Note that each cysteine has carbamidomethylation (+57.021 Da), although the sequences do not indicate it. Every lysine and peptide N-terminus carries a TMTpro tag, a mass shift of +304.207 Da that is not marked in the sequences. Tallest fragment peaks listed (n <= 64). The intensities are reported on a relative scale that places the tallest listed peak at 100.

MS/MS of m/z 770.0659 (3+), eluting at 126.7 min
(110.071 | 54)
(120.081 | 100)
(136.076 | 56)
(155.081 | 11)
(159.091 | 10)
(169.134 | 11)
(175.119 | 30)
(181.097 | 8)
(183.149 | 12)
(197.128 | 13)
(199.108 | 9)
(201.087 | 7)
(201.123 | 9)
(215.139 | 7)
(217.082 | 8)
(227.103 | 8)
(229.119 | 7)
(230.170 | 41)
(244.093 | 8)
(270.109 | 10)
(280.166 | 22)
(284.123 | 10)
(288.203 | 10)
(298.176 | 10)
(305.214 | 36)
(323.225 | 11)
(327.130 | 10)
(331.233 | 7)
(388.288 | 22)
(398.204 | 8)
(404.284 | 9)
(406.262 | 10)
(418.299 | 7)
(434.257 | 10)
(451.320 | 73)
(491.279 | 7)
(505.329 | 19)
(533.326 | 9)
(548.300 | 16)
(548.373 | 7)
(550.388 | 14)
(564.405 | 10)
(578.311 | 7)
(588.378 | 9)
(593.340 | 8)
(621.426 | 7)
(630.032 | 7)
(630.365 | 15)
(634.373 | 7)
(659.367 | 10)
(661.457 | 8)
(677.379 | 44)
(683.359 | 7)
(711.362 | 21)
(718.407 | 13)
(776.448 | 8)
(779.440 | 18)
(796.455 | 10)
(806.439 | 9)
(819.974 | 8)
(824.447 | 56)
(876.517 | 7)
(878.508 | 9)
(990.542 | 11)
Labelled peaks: 120.081 = immonium F, 136.076 = immonium Y, 175.119 = y(1), 305.214 = cleaved tag, 406.262 = a(1), 434.257 = b(1), 548.300 = b(2), 593.340 = y(5), 711.362 = b(3), 779.440 = y(7), 796.455 = a(4), 806.439 = b(4)-H2O, 824.447 = b(4), 878.508 = y(8)
Top candidate: ENYLSEQDFVSVFGITR
Confidence in the match: high
Competing matches: none
Formula: C98[13C]7H159N23[15N]2O33
Monoisotopic mass: 2307.1708 Da
Bond coverage: 8 of 16
Protein match: Advillin (AVIL, O75366)
Position in protein: 782-798
Protein's organism: Homo sapiens

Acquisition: The sample was obtained from Homo sapiens. Enzymatic digestion was performed using trypsin. Spectra were acquired by HCD fragmentation; the instrument was Orbitrap Exploris 480.